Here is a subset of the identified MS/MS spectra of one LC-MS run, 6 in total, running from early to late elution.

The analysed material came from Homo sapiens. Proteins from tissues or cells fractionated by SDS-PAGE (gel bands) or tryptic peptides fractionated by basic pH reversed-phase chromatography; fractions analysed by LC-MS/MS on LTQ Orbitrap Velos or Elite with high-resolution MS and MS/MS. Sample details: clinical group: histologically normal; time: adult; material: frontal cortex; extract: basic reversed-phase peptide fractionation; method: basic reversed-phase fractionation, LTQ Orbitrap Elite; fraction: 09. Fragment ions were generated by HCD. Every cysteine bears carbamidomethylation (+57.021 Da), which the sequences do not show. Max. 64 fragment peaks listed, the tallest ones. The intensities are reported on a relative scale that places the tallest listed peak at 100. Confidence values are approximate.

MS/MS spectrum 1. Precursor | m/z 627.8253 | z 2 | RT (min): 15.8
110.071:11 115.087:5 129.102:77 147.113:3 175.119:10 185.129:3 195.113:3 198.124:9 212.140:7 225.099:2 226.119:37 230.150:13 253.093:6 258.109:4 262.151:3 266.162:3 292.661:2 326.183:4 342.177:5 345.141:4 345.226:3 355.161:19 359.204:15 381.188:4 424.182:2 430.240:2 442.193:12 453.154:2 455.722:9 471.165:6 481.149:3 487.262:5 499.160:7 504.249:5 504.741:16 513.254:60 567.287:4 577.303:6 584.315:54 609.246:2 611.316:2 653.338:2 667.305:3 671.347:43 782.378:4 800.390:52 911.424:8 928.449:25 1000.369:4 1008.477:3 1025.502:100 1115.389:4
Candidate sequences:
  TKPQESPGAPSR: secure, 99%
Modified residues: none | Backbone bonds with an ion: 10 of 11 | From protein: Protein FAM162A (FAM162A, Q96A26) | Position in protein: 42-53
Peaks accounted for: 175.119 = y1, 198.124 = int. PQ-28, 212.140 = b2-18, 226.119 = int. PQ, 230.150 = b2, 258.109 = int. QE, 262.151 = y2, 292.661 = y6^2, 342.177 = y3-17, 345.141 = int. QES, 355.161 = int. PQE, 359.204 = y3, 430.240 = y4, 442.193 = int. PQES, 455.722 = y9-18^2, 487.262 = y5, 504.249 = y10-18^2, 504.741 = y10-17^2, 513.254 = y10^2, 577.303 = y11^2, 782.378 = y8-18, 800.390 = y8, 911.424 = y9-17, 928.449 = y9, 1008.477 = y10-17, 1025.502 = y10

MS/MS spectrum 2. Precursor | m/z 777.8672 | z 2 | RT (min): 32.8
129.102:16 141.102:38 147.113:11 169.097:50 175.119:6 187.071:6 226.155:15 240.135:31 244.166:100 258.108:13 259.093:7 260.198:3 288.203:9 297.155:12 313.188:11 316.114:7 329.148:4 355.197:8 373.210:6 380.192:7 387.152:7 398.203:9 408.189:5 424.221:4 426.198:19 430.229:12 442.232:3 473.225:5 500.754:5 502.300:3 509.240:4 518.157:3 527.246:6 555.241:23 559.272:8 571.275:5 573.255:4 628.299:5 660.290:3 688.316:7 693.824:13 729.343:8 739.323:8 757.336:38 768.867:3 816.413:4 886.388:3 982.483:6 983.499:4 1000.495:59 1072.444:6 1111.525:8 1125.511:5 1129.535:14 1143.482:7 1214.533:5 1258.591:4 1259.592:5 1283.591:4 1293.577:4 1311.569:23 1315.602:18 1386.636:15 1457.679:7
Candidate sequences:
  PAAGEEPSKEEGEPK: secure, 99%
Modified residues: none | Backbone bonds with an ion: 13 of 14 | From protein: Brain acid soluble protein 1 (BASP1, P80723) | Position in protein: 135-149
Peaks accounted for: 129.102 = y1-18, 141.102 = a2, 147.113 = y1, 169.097 = b2, 187.071 = int. GE, 226.155 = y2-18, 240.135 = b3, 244.166 = y2, 258.108 = int. AGE, 259.093 = int. EE, 297.155 = b4, 313.188 = int. PSK, 316.114 = int. GEE, 329.148 = int. AAGE, 355.197 = y3-18, 373.210 = y3, 387.152 = int. AGEE, 398.203 = a5, 408.189 = b5-18, 426.198 = b5, 430.229 = y4, 442.232 = int. EPSK, 500.754 = y9^2, 527.246 = a6, 555.241 = b6, 559.272 = y5, 571.275 = int. PSKEE, 628.299 = int. PSKEEG, 688.316 = y6, 693.824 = y13^2, 729.343 = y14^2, 739.323 = b8, 768.867 = precursor-18^2, 816.413 = y7, 982.483 = y9-18, 1000.495 = y9, 1111.525 = y10-18, 1125.511 = b11, 1129.535 = y10, 1258.591 = y11, 1259.592 = y11 M+1, 1311.569 = b13, 1315.602 = y12, 1386.636 = y13, 1457.679 = y14

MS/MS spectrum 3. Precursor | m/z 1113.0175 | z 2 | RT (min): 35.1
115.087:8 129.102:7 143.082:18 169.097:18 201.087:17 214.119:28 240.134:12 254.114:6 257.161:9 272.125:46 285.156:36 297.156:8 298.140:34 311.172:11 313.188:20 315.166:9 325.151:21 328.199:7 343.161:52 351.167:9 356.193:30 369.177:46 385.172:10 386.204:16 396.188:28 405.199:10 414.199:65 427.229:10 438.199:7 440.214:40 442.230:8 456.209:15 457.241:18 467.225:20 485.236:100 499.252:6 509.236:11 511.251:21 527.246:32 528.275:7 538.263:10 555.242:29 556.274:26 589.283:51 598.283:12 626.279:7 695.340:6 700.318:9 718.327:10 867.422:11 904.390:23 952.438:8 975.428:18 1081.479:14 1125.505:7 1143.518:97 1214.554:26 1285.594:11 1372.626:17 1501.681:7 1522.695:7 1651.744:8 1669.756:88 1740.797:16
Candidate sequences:
  AAEAAAAPAESAAPAAGEEPSKEE: secure, 99%
Modified residues: none | Backbone bonds with an ion: 16 of 23 | From protein: Brain acid soluble protein 1 (BASP1, P80723) | Position in protein: 122-145
Peaks accounted for: 115.087 = a2, 143.082 = b2, 169.097 = int. AP, 201.087 = int. AE, 214.119 = int. AAA, 240.134 = int. AAP, 254.114 = b3-18, 272.125 = b3, 285.156 = int. AAAA, 297.156 = int. PAAG, 298.140 = int. PAE, 311.172 = int. AAAP, 313.188 = int. PSK, 315.166 = a4, 325.151 = b4-18, 343.161 = b4, 369.177 = int. APAE, 385.172 = int. PAES, 386.204 = a5, 396.188 = b5-18, 405.199 = y3, 414.199 = b5, 442.230 = int. EPSK, 456.209 = int. PAESA, 457.241 = a6, 467.225 = b6-18, 485.236 = b6, 527.246 = int. PAESAA, 528.275 = a7, 538.263 = b7-18, 555.242 = int. PAAGEE, 556.274 = b7, 589.283 = y5, 700.318 = y6-18, 718.327 = y6, 904.390 = y8, 975.428 = y9, 1125.505 = y11-18, 1143.518 = y11, 1214.554 = y12, 1285.594 = y13, 1372.626 = y14, 1501.681 = y15, 1651.744 = y17-18, 1669.756 = y17, 1740.797 = y18

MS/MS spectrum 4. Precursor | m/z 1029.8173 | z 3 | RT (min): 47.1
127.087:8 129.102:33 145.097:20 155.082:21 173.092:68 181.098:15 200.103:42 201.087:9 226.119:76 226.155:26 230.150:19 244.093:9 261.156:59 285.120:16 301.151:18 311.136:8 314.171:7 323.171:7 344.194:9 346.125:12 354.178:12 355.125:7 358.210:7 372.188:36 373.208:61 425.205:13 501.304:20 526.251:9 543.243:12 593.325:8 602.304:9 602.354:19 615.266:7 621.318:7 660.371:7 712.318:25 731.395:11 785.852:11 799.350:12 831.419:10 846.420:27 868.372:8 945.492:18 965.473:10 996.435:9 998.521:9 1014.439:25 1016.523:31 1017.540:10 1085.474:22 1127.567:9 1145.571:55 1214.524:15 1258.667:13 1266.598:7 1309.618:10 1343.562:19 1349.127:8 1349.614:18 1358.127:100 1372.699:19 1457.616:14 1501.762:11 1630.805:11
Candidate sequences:
  ATAQPPTETGESSQAEENIEAVDETKPKE as its M+1 isotope: probable, 90%
Modified residues: none | Backbone bonds with an ion: 15 of 28 | From protein: Neuromodulin (GAP43, P17677) | Position in protein: 191-219
Peaks accounted for: 145.097 = a2, 155.082 = b2-18, 173.092 = b2, 200.103 = int. AQ, 201.087 = int. AE, 226.119 = b3-18, 226.155 = int. KP, 230.150 = int. TK, 244.093 = int. EN, 301.151 = int. TAQ, 314.171 = int. IEA, 323.171 = int. QPP, 344.194 = a4, 346.125 = int. DET, 354.178 = b4-18, 372.188 = b4, 373.208 = y3, 425.205 = int. PPTE, 501.304 = y4, 526.251 = int. PPTET, 602.354 = y5, 615.266 = int. PTETGE, 621.318 = y11-17^2, 731.395 = y6, 846.420 = y7, 945.492 = y8, 998.521 = y9-18, 1016.523 = y9, 1127.567 = y10-18, 1145.571 = y10, 1258.667 = y11, 1309.618 = y24^2, 1349.127 = b26-17^2, 1349.614 = y25-17^2, 1358.127 = y25^2, 1372.699 = y12, 1501.762 = y13, 1630.805 = y14

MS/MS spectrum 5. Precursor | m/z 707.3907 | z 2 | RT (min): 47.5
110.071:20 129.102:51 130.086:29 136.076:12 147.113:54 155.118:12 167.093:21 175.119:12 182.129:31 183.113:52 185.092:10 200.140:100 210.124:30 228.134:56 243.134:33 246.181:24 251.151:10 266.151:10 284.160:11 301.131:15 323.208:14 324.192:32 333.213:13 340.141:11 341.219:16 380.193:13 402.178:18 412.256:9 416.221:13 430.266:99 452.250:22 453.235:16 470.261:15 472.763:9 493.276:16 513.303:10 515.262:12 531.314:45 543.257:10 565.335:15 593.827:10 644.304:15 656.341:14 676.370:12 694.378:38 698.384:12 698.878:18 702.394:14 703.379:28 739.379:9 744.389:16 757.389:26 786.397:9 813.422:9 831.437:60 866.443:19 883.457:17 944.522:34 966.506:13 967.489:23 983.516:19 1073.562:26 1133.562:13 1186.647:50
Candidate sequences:
  QVLEIHYTPSVK: secure, 99%
Modified residues: none | Backbone bonds with an ion: 10 of 11 | From protein: Cell adhesion molecule 2 (CADM2, Q8N3J6) | Position in protein: 219-230
Peaks accounted for: 110.071 = immonium H, 129.102 = y1-18, 130.086 = y1-17, 136.076 = immonium Y, 147.113 = y1, 185.092 = int. PS, 200.140 = a2, 210.124 = b2-18, 228.134 = b2, 243.134 = int. LE, 246.181 = y2, 251.151 = int. IH, 266.151 = int. PSV-18, 284.160 = int. PSV, 301.131 = int. HY, 323.208 = b3-18, 324.192 = b3-17, 333.213 = y3, 341.219 = b3, 380.193 = int. EIH, 402.178 = int. HYT, 412.256 = y4-18, 416.221 = y7^2, 430.266 = y4, 452.250 = b4-18, 453.235 = b4-17, 470.261 = b4, 472.763 = y8^2, 493.276 = int. LEIH, 513.303 = y5-18, 515.262 = int. IHYT, 531.314 = y5, 543.257 = int. EIHY, 565.335 = b5-18, 593.827 = y10^2, 676.370 = y6-18, 694.378 = y6, 698.384 = precursor-18^2, 698.878 = precursor-17^2, 702.394 = b6-18, 703.379 = b6-17, 813.422 = y7-18, 831.437 = y7, 866.443 = b7-17, 944.522 = y8, 966.506 = b8-18, 967.489 = b8-17, 1073.562 = y9, 1186.647 = y10

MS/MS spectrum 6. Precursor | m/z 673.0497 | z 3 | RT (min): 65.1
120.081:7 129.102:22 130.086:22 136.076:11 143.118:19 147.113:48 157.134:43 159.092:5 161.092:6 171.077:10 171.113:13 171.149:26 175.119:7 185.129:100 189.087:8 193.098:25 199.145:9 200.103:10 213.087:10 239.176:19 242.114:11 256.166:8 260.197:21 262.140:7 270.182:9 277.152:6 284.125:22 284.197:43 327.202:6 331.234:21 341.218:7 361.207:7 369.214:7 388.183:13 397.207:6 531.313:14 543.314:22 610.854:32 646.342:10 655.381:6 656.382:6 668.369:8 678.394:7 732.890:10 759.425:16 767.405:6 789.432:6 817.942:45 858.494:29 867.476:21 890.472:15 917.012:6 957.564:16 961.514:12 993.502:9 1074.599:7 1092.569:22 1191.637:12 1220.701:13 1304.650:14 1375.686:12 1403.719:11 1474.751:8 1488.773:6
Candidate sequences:
  IAVVGIEDPVRPEVPDAIK: secure, 99%
Modified residues: none | Backbone bonds with an ion: 11 of 18 | From protein: Plasma membrane calcium-transporting ATPase 1 (ATP2B1, P20020) | Position in protein: 677-695
Peaks accounted for: 129.102 = y1-18, 130.086 = y1-17, 143.118 = int. AV-28, 147.113 = y1, 157.134 = a2, 171.113 = int. AV, 171.149 = int. VV-28, 185.129 = b2, 199.145 = int. VV, 213.087 = int. DP, 256.166 = int. VVG, 260.197 = y2, 270.182 = int. AVV, 284.125 = int. PDA, 284.197 = b3, 327.202 = int. AVVG, 331.234 = y3, 397.207 = int. PDAI, 543.314 = y5, 610.854 = y11^2, 668.369 = y12^2, 678.394 = int. PVRPEV, 732.890 = y13^2, 789.432 = y14^2, 817.942 = y15^2, 867.476 = y16^2, 917.012 = y17^2, 1220.701 = y11